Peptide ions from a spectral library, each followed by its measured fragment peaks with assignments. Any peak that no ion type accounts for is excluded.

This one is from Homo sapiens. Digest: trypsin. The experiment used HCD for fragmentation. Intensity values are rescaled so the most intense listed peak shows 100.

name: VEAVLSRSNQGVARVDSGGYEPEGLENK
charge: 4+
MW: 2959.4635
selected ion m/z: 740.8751
102.0553 ... 13 "Imm-E", 129.1024 ... 13 "y1-H2O+", 136.0757 ... 22 "Imm-Y", 147.1126 ... 7 "y1+", 201.1234 ... 47 "a2+", 229.1182 ... 58 "b2+", 261.1553 ... 13 "y2+", 300.1557 ... 29 "b3+"
371.2276 ... 3 "a4+", 372.1855 ... 3 "y3-H2O+", 390.1969 ... 3 "y3+", 393.7035 ... 32 "y7++", 399.2227 ... 3 "b4+", 526.2487 ... 5 "internal-PEGLE", 560.3014 ... 13 "y5+", 689.3437 ... 5 "y6+"
769.3771 ... 5 "y7-NH3+", 786.4002 ... 46 "y7+", 788.0569 ... 3 "y22+++", 788.3867 ... 6 "y22+++ M+1", 817.0630 ... 18 "y23+++", 841.4404 ... 5 "b16++", 854.7546 ... 34 "y24+++", 855.0925 ... 66 "y24+++ M+1"
887.7795 ... 28 "y25+++", 911.4606 ... 100 "y26+++", 915.4432 ... 3 "y8+", 938.9544 ... 9 "y18++", 941.9894 ... 24 "b19++", 954.4766 ... 31 "y27+++", 1023.5261 ... 20 "b20++", 1088.0392 ... 26 "b21++"
$$$$
Probability correct: 99%

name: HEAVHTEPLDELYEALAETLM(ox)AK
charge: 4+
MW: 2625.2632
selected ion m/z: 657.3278
110.0724 ... 6 "Imm-H", 136.0768 ... 35 "Imm-Y", 157.1349 ... 3 "internal-AL-CO", 173.0937 ... 2 "internal-EA-CO", 185.1299 ... 3 "internal-AL", 201.0889 ... 5 "internal-EA", 218.1516 ... 4 "y2+", 265.1205 ... 3 "internal-YE-CO"
267.1111 ... 5 "b2+", 287.6415 ... 2 "b5++", 293.1154 ... 11 "internal-YE", 301.1887 ... 6 "y3-CH4SO+", 326.1750 ... 8 "internal-PLD", 358.1632 ... 2 "internal-LDE", 364.1526 ... 3 "internal-YEA", 365.1886 ... 11 "y3+"
402.6888 ... 7 "b7++", 414.2742 ... 4 "y4-CH4SO+", 437.2181 ... 5 "b4+", 451.2136 ... 6 "b8++", 455.2169 ... 9 "internal-EPLD", 478.2731 ... 7 "y4+", 507.7580 ... 6 "b9++", 512.2505 ... 3 "b13+++"
515.3226 ... 6 "y5-CH4SO+", 555.2604 ... 1 "b14+++", 556.2642 ... 5 "b5-H2O+", 565.2722 ... 29 "b10++", 568.3048 ... 3 "internal-PLDEL", 574.2762 ... 4 "b5+", 579.3220 ... 12 "y5+", 620.7899 ... 5 "b11-H2O++"
629.7935 ... 100 "b11++", 644.3666 ... 8 "y6-CH4SO+", 677.3286 ... 7 "b12-H2O++", 686.3352 ... 75 "b12++", 690.3561 ... 3 "y6-H2O+", 708.3654 ... 19 "y6+", 715.4031 ... 15 "y7-CH4SO+", 758.8641 ... 1 "b13-H2O++"
761.3877 ... 2 "y7-H2O+", 767.8684 ... 19 "b13++", 779.4009 ... 28 "y7+", 786.3599 ... 3 "b7-H2O+", 804.3688 ... 13 "b7+", 823.3846 ... 3 "b14-H2O++", 832.3900 ... 21 "b14++", 867.9103 ... 14 "b15++"
892.4863 ... 8 "y8+", 963.5190 ... 6 "y9+", 1092.5627 ... 3 "y10+", 1129.5396 ... 3 "b10+", 1258.5822 ... 6 "b11+", 1371.6554 ... 4 "b12+"
$$$$
Probability correct: 99%